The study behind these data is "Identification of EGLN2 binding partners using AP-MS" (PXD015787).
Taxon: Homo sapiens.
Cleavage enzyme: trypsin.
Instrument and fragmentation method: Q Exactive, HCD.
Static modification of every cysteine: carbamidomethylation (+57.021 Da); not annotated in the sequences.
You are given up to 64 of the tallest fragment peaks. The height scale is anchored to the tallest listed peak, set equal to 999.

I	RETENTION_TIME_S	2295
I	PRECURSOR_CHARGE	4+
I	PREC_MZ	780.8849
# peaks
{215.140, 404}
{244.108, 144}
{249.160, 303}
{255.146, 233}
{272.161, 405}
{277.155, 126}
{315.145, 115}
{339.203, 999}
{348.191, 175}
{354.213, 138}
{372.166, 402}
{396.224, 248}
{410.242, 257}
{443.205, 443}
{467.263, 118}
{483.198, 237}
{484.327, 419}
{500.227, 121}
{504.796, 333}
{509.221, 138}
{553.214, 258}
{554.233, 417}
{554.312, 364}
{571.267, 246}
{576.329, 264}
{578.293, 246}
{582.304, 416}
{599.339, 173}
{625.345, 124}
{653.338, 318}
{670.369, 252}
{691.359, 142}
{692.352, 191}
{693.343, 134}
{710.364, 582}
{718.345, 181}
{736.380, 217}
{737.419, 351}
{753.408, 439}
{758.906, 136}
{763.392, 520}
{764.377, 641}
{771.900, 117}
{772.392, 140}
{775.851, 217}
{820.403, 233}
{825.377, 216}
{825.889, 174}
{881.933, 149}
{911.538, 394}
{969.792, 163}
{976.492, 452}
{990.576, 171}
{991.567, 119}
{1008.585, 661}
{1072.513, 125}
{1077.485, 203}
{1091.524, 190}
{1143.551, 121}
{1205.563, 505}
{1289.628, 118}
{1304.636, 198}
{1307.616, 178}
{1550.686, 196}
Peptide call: TLGLYGKDQQ(-17.03)EAALVDMVNDGVEDLRCK - 0.20 or TLGLYGKDQ(-17.03)QEAALVDMVNDGVEDLRCK - 0.20 or none of these - 0.60
Precursor neutral mass: 3119.510 Da
Identified fragments, assuming the first:
m/z 1205.563: y_10
m/z 272.161: b_3
m/z 215.140: b_2
m/z 576.329: y_4
m/z 820.403: y_6
m/z 736.380: b_14(2+)
m/z 775.851: y_13(2+)
m/z 825.377: y_14(2+)
m/z 1304.636: y_11
m/z 1550.686: y_13
m/z 1091.524: y_9
m/z 718.345: y_12(2+)
m/z 881.933: y_15(2+)
m/z 691.359: y_5